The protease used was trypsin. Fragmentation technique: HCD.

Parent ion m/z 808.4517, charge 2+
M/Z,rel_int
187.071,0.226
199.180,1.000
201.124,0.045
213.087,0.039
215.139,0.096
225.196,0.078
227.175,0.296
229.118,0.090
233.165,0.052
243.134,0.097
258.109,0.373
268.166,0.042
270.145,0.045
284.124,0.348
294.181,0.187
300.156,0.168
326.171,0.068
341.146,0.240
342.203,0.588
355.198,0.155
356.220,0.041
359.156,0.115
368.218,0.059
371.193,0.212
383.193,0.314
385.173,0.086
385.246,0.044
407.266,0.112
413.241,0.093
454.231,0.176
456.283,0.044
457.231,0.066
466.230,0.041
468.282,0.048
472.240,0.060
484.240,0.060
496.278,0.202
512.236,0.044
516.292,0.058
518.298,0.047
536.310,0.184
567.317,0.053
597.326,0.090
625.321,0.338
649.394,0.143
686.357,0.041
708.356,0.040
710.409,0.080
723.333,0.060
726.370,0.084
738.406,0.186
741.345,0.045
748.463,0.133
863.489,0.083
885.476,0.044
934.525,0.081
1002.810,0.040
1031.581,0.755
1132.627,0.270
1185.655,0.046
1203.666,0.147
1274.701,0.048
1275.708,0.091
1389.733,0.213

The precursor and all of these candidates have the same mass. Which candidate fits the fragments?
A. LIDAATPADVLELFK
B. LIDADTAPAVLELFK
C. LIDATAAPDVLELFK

Answer: A
The b and y ion matches total 16 for A, 11 for B and 14 for C.

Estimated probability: 0.99
Identified fragments: {"internal DA": 187.071, "a2": 199.180, "internal ID-CO": 201.124, "internal LE-CO": 215.139, "b2": 227.175, "internal ID": 229.118, "internal LE": 243.134, "internal DAA": 258.109, "internal ATP": 270.145, "internal PAD": 284.124, "y2": 294.181, "internal IDA": 300.156, "b3": 342.203, "internal LEL": 356.220, "internal DAAT": 359.156, "internal IDAA": 371.193, "internal PADV": 383.193, "internal TPAD": 385.173, "a4": 385.246, "y3": 407.266, "b4": 413.241, "internal DVLE": 457.231, "internal PADVL": 496.278, "y9++": 516.292, "y4-H2O": 518.298, "y4": 536.310, "b6-H2O": 567.317, "internal PADVLE": 625.321, "y5": 649.394, "y13-H2O++": 686.357, "y6": 748.463, "y7": 863.489, "y8": 934.525, "y9": 1031.581, "y10": 1132.627, "y11-H2O": 1185.655, "y11": 1203.666, "y12": 1274.701, "y13": 1389.733}